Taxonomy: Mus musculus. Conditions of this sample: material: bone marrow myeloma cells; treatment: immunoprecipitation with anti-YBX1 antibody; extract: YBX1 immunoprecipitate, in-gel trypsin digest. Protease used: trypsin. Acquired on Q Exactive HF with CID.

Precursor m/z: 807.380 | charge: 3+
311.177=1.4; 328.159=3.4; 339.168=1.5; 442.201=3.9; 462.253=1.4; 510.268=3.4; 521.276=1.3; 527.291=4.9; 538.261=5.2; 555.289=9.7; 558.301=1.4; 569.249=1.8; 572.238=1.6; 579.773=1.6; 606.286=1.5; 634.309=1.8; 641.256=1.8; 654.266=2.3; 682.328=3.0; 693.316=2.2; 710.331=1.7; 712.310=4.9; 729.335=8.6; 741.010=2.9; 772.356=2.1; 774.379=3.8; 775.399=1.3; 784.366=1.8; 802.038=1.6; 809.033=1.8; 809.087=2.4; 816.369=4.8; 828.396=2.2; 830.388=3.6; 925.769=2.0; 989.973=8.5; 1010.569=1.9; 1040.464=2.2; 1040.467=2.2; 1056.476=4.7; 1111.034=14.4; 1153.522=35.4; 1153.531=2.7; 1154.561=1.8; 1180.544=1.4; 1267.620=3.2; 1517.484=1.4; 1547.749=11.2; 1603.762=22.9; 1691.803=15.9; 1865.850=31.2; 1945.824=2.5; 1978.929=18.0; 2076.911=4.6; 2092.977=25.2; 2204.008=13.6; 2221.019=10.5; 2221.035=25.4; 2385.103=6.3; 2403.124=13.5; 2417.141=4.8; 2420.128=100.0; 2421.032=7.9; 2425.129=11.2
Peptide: AQQNLC[+71.0371]SGPSPLPPEHSGTEGSR
Est. probability: 90%
Mods: propionamide on C6; Bonds covered: 13 of 22; From protein: Phostensin (Ppp1r18, Q8BQ30); Residues: 372-394; Species: Mus musculus; Measured neutral mass: 2419.118 Da
Annotated peaks: 606.286 [y6], 693.316 [y7], 830.388 [y8], 1056.476 [y10], 1153.522 [y11], 682.328 [y13²⁺], 1547.749 [y15], 774.379 [y15²⁺], 1691.803 [y17], 1865.850 [y18], 1978.929 [y19], 989.973 [y19²⁺], 2092.977 [y20], 2221.035 [y21], 1111.034 [y21²⁺], 328.159 [b3], 442.201 [b4], 555.289 [b5], 729.335 [b6], 816.369 [b7], 1267.620 [b12], 2204.008 [y21-NH3], 538.261 [b5-NH3], 712.310 [b6-NH3], 1040.464 [b10-NH3], 527.291 [a5], 2420.128 [parent], 339.168 [int GPSP]